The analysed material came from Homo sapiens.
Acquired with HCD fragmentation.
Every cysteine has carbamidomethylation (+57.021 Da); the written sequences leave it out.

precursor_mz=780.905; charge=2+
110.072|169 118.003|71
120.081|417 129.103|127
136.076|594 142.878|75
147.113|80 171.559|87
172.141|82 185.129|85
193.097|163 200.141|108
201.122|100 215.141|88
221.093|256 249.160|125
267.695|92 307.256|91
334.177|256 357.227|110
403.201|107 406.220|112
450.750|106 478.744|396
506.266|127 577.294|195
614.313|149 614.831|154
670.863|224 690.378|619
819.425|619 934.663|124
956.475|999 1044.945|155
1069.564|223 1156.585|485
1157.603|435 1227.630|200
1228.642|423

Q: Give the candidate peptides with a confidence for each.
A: GYIASLHELATTER (very strong)

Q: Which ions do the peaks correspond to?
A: 110.072: H immonium, 136.076: Y immonium, 185.129: int IA, 193.097: a_2, 201.122: int SL, 221.093: b_2, 334.177: b_3, 478.744: y_8(2+), 506.266: y_4, 577.294: y_5, 614.313: y_11(2+), 670.863: y_12(2+), 690.378: y_6, 819.425: y_7, 956.475: y_8, 1069.564: y_9, 1156.585: b_11, 1227.630: y_11

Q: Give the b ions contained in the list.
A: b2, b3 and b11.